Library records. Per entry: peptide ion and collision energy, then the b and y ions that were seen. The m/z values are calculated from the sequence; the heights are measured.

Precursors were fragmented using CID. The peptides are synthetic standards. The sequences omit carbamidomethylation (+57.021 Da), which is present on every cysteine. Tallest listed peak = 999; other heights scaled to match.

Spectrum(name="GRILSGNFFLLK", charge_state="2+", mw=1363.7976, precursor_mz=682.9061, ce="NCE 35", mz=[214.130, 260.197, 327.214, 373.281, 391.234, 423.235, 440.298, 496.769, 520.349, 527.330, 553.311, 584.352, 654.395, 667.418, 698.394, 781.461, 838.482, 845.463, 925.514, 992.531, 1038.598, 1105.615, 1151.682, 1218.699], I=[26, 151, 42, 94, 12, 101, 86, 123, 99, 65, 242, 62, 108, 69, 112, 33, 573, 275, 153, 538, 71, 999, 125, 674], assignment=["b2", "y2", "b3", "y3", "y6 2+", "b8 2+", "b4", "b9 2+", "y4", "b5", "b10 2+", "b6", "y11 2+", "y5", "b7", "y6", "y7", "b8", "y8", "b9", "y9", "b10", "y10", "b11"])

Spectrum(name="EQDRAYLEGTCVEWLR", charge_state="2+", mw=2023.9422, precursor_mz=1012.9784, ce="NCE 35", mz=[288.203, 373.135, 474.282, 503.235, 529.237, 575.271, 582.270, 600.274, 603.325, 662.285, 702.393, 711.820, 713.345, 763.337, 776.341, 826.914, 862.424, 876.421, 884.428, 925.923, 948.457, 963.472, 1005.464, 1020.493, 1062.485, 1149.536, 1163.533, 1262.620, 1323.563, 1422.632, 1425.683, 1496.720, 1551.674, 1652.821, 1737.754, 1850.838], I=[4, 1, 152, 2, 42, 4, 3, 17, 25, 3, 37, 3, 3, 36, 3, 999, 47, 114, 64, 26, 457, 50, 185, 324, 20, 123, 28, 137, 18, 40, 99, 142, 172, 1, 25, 66], assignment=["y2", "b3", "y3", "b8 2+", "b4", "y9 2+", "b10 2+", "b5", "y4", "b11 2+", "y5", "b12 2+", "y11 2+", "b6", "b13 2+", "y13 2+", "y6", "b7", "y14 2+", "b15 2+", "y15 2+", "y7", "b8", "y8", "b9", "y9", "b10", "y10", "b11", "b12", "y11", "y12", "b13", "y13", "b14", "b15"])

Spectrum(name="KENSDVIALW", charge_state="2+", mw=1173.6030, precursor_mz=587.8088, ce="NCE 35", mz=[205.097, 258.145, 287.627, 318.181, 337.161, 372.188, 389.218, 393.703, 429.222, 459.220, 485.764, 502.302, 574.247, 601.371, 673.315, 716.398, 786.399, 803.430, 857.436, 917.473, 970.520, 1046.515], I=[395, 2, 1, 310, 2, 11, 172, 9, 165, 10, 294, 120, 25, 13, 135, 7, 325, 7, 558, 3, 999, 1], assignment=["y1", "b2", "b5 2+", "y2", "b6 2+", "b3", "y3", "b7 2+", "b8 2+", "b4", "b9 2+", "y4", "b5", "y5", "b6", "y6", "b7", "y7", "b8", "y8", "b9", "y9"])

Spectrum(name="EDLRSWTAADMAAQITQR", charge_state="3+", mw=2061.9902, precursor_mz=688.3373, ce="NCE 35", mz=[245.077, 259.158, 301.151, 303.178, 323.188, 358.706, 394.190, 394.225, 404.225, 444.714, 459.745, 480.233, 514.262, 515.751, 517.258, 517.309, 552.777, 573.265, 588.296, 601.294, 638.785, 638.819, 645.368, 674.304, 709.822, 716.405, 773.851, 775.375, 787.373, 787.442, 830.393, 853.426, 880.917, 888.421, 909.968, 918.483, 944.947, 959.458, 967.481, 1030.495, 1033.510, 1104.547, 1145.522, 1175.584, 1276.563, 1276.631, 1347.600, 1418.637, 1546.695], I=[5, 2, 1, 244, 23, 43, 21, 21, 628, 9, 42, 22, 25, 43, 400, 400, 25, 238, 40, 96, 319, 319, 444, 98, 331, 549, 503, 204, 286, 286, 999, 19, 765, 99, 28, 61, 430, 59, 6, 56, 70, 23, 72, 9, 25, 25, 20, 19, 2], assignment=["b2", "y4 2+", "b5 2+", "y2", "y5 2+", "y6 2+", "b6 2+", "y7 2+", "y3", "b7 2+", "y8 2+", "b8 2+", "b4", "b9 2+", "y9 2+", "y4", "y10 2+", "b10 2+", "y11 2+", "b5", "b11 2+", "y12 2+", "y5", "b12 2+", "b13 2+", "y6", "b14 2+", "y14 2+", "b6", "y7", "b15 2+", "y15 2+", "b16 2+", "b7", "y16 2+", "y8", "b17 2+", "b8", "y17 2+", "b9", "y9", "y10", "b10", "y11", "b11", "y12", "b12", "b13", "b14"])

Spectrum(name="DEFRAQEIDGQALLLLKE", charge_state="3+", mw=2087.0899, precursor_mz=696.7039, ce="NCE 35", mz=[195.123, 245.077, 276.155, 308.207, 310.145, 374.175, 389.239, 392.145, 400.268, 438.696, 464.297, 495.238, 502.324, 548.246, 550.322, 552.751, 581.262, 615.408, 619.283, 645.291, 671.385, 680.810, 728.492, 735.414, 737.352, 747.342, 770.933, 793.894, 799.529, 848.983, 850.436, 876.385, 906.978, 922.517, 927.587, 971.026, 984.609, 989.469, 1099.636, 1104.496, 1161.517, 1289.576, 1360.613, 1473.697, 1586.781, 1699.865], I=[1, 10, 83, 3, 1, 6, 36, 4, 4, 12, 1, 39, 42, 13, 15, 32, 49, 58, 15, 69, 45, 83, 53, 10, 64, 8, 13, 124, 26, 16, 335, 24, 999, 31, 12, 500, 13, 13, 11, 10, 3, 2, 1, 1, 1, 3], assignment=["y3 2+", "b2", "y2", "y5 2+", "b5 2+", "b6 2+", "y3", "b3", "y7 2+", "b7 2+", "y8 2+", "b8 2+", "y4", "b4", "y10 2+", "b9 2+", "b10 2+", "y5", "b5", "b11 2+", "y12 2+", "b12 2+", "y6", "y13 2+", "b13 2+", "b6", "y14 2+", "b14 2+", "y7", "y15 2+", "b15 2+", "b7", "b16 2+", "y16 2+", "y8", "b17 2+", "y9", "b8", "y10", "b9", "b10", "b11", "b12", "b13", "b14", "b15"])

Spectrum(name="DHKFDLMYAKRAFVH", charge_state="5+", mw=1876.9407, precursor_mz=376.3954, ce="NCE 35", mz=[127.050, 127.734, 128.076, 156.077, 176.757, 191.098, 210.455, 215.099, 237.129, 253.093, 253.154, 255.145, 264.632, 276.833, 296.474, 315.180, 322.145, 331.187, 350.829, 374.867, 378.687, 379.227, 381.188, 402.214, 412.562, 414.746, 417.206, 444.208, 450.904, 469.240, 473.251, 496.277, 499.927, 525.739, 528.257, 541.942, 542.626, 561.797, 574.964, 588.312, 618.340, 625.305, 629.352, 643.283, 675.853, 703.356, 738.874, 749.387, 756.367, 757.447, 812.409, 828.484, 887.408, 991.547], I=[1, 1, 1, 273, 1, 21, 6, 1, 28, 228, 228, 82, 99, 132, 18, 92, 223, 293, 24, 3, 9, 93, 43, 40, 999, 960, 10, 179, 356, 15, 71, 801, 104, 78, 86, 18, 31, 384, 19, 1, 83, 40, 17, 26, 26, 1, 20, 2, 32, 24, 1, 3, 9, 1], assignment=["b2 2+", "b3 3+", "y2 2+", "y1", "b4 3+", "b3 2+", "y5 3+", "b5 3+", "y4 2+", "b2", "y6 3+", "y2", "b4 2+", "y7 3+", "b7 3+", "y5 2+", "b5 2+", "y8 3+", "b8 3+", "y9 3+", "b6 2+", "y6 2+", "b3", "y3", "y10 3+", "y7 2+", "b10 3+", "b7 2+", "y11 3+", "b11 3+", "y4", "y8 2+", "y12 3+", "b8 2+", "b4", "b13 3+", "y13 3+", "y9 2+", "b14 3+", "y14 3+", "y10 2+", "b10 2+", "y5", "b5", "y11 2+", "b11 2+", "b12 2+", "y12 2+", "b6", "y6", "b13 2+", "y7", "b7", "y8"])

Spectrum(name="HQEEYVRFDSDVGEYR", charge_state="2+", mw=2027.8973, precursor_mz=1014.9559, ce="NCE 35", mz=[338.182, 395.167, 467.225, 524.210, 524.246, 544.238, 545.259, 602.773, 622.289, 623.315, 646.289, 671.823, 687.273, 703.802, 738.342, 753.336, 753.355, 781.847, 786.342, 817.876, 825.374, 846.368, 882.397, 927.900, 940.401, 942.443, 946.427, 1087.469, 1089.511, 1204.538, 1243.570, 1291.570, 1342.639, 1406.597, 1505.666, 1505.702, 1562.687, 1634.745, 1691.730, 1763.787, 1854.793], I=[214, 19, 18, 60, 60, 2, 11, 3, 6, 969, 2, 9, 26, 13, 24, 72, 72, 4, 40, 149, 719, 58, 35, 87, 59, 81, 45, 102, 21, 774, 9, 10, 9, 999, 65, 65, 24, 9, 244, 3, 36], assignment=["y2", "b3", "y3", "b4", "y4", "y9 2+", "b8 2+", "b9 2+", "y10 2+", "y5", "b10 2+", "y11 2+", "b5", "b11 2+", "y6", "b12 2+", "y12 2+", "b13 2+", "b6", "y13 2+", "y7", "b14 2+", "y14 2+", "b15 2+", "y8", "b7", "y15 2+", "y9", "b8", "b9", "y10", "b10", "y11", "b11", "b12", "y12", "b13", "y13", "b14", "y14", "b15"])

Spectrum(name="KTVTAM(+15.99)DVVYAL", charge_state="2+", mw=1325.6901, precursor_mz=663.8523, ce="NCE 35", mz=[203.139, 230.150, 329.218, 366.202, 382.186, 430.266, 465.271, 481.255, 501.303, 562.786, 564.339, 598.305, 648.339, 679.366, 763.365, 826.401, 862.434, 897.439, 961.502, 998.486, 1097.555, 1124.566, 1195.603, 1198.602], I=[42, 3, 13, 115, 5, 18, 36, 28, 38, 248, 16, 999, 39, 8, 14, 15, 93, 18, 380, 19, 28, 243, 33, 8], assignment=["y2", "b2", "b3", "y3", "b7 2+", "b4", "y4", "b9 2+", "b5", "b10 2+", "y5", "b11 2+", "b6", "y6", "b7", "y7", "b8", "y8", "b9", "y9", "y10", "b10", "b11", "y11"])

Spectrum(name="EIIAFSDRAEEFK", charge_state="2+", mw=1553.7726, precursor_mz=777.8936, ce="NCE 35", mz=[243.134, 294.181, 356.218, 390.206, 423.224, 427.255, 491.235, 502.264, 552.266, 564.770, 566.785, 574.324, 600.288, 623.304, 631.307, 656.830, 661.356, 704.841, 713.372, 779.405, 894.432, 932.484, 981.464, 1003.521, 1128.532, 1132.563, 1199.569, 1261.606, 1312.653, 1408.674, 1425.737], I=[63, 345, 111, 26, 157, 88, 28, 43, 72, 109, 76, 99, 249, 69, 180, 892, 101, 195, 516, 6, 117, 88, 475, 45, 468, 423, 335, 999, 149, 426, 42], assignment=["b2", "y2", "b3", "y6 2+", "y3", "b4", "y8 2+", "b9 2+", "y4", "y9 2+", "b10 2+", "b5", "y10 2+", "y5", "b11 2+", "y11 2+", "b6", "b12 2+", "y12 2+", "y6", "y7", "b8", "y8", "b9", "y9", "b10", "y10", "b11", "y11", "b12", "y12"])

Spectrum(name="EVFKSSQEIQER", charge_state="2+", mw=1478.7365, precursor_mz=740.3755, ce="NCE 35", mz=[229.118, 304.162, 376.187, 432.220, 445.222, 468.227, 488.738, 504.282, 545.304, 552.786, 588.798, 591.314, 626.320, 674.347, 675.854, 678.346, 802.405, 806.404, 889.437, 935.447, 976.469, 1048.531, 1104.564, 1176.589, 1251.633, 1305.632], I=[24, 32, 32, 136, 1, 6, 1, 26, 166, 265, 1, 49, 576, 129, 101, 18, 96, 18, 357, 31, 999, 33, 116, 12, 49, 27], assignment=["b2", "y2", "b3", "y3", "y7 2+", "b8 2+", "y8 2+", "b4", "y4", "y9 2+", "b10 2+", "b5", "y10 2+", "y5", "y11 2+", "b6", "y6", "b7", "y7", "b8", "y8", "b9", "y9", "b10", "y10", "b11"])